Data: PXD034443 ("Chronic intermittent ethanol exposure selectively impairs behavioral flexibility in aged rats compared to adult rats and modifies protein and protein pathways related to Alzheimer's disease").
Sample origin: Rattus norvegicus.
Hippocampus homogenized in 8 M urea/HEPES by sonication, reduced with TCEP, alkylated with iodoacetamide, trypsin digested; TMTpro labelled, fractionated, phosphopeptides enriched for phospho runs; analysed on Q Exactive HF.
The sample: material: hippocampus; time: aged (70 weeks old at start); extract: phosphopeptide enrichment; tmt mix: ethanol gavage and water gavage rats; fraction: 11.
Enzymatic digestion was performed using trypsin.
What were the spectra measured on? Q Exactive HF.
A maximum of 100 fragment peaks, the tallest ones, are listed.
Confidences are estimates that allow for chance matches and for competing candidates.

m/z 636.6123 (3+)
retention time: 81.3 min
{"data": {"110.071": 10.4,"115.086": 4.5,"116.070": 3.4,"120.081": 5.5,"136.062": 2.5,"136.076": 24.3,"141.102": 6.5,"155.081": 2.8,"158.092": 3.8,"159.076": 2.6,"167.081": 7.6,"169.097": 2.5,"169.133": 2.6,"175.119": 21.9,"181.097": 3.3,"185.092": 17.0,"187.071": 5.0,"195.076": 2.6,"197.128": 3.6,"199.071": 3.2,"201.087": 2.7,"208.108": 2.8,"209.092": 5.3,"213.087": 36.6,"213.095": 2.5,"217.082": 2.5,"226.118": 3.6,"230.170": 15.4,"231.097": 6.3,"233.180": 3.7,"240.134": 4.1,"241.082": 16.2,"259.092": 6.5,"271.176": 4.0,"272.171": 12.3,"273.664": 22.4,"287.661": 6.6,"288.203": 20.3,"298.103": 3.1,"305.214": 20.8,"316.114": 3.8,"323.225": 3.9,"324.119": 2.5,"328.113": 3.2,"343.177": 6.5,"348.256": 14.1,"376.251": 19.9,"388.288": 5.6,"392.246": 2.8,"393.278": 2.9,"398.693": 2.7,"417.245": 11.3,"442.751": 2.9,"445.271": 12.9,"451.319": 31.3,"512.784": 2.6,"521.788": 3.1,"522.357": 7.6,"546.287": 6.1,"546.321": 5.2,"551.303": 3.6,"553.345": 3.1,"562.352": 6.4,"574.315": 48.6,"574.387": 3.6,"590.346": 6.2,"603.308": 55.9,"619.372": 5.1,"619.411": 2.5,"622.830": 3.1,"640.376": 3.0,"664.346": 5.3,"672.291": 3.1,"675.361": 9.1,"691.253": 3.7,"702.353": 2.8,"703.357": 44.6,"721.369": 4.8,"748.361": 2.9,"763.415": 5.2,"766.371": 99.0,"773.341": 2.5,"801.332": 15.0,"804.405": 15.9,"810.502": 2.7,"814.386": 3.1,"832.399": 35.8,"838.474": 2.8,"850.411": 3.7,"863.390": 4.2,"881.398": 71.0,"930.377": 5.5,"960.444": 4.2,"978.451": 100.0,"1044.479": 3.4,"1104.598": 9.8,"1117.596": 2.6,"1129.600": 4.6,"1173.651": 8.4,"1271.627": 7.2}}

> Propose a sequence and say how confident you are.
(tmtpro)-AS(ph)EEEPDYGEELR
How sure: near certain
Also possible: nothing close

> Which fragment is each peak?
175.119 y1 +R
288.203 y2 +L
417.245 y3 +E
546.287 y4 +E
603.308 y5 +G
766.371 y6 +Y
881.398 y7 +D
978.451 y8 +P
376.251 b1 +(tmtpro)-A
672.291 b3 +S(ph)E
801.332 b4 +E
930.377 b5 +E
158.092 y1-NH3
271.176 y2-NH3
748.361 y6-H2O
863.390 y7-H2O
960.444 y8-H2O
445.271 b2-H3PO4
574.315 b3-H3PO4
703.357 b4-H3PO4
832.399 b5-H3PO4
1044.479 b7-H3PO4
348.256 a1
773.341 a4
159.076 int. GE-CO
185.092 int. PD-CO
187.071 int. GE
213.087 int. PD
231.097 int. EE-CO
241.082 int. EE-H2O
259.092 int. EE
298.103 int. GEE-H2O
316.114 int. GEE
691.253 int. PDYGEE
136.076 Y immonium
305.214 tag ion

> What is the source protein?
Secretogranin-1 (Chgb, O35314), residues 332 to 344.

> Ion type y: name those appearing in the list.
y1, y2, y3, y4, y5, y6, y7 and y8.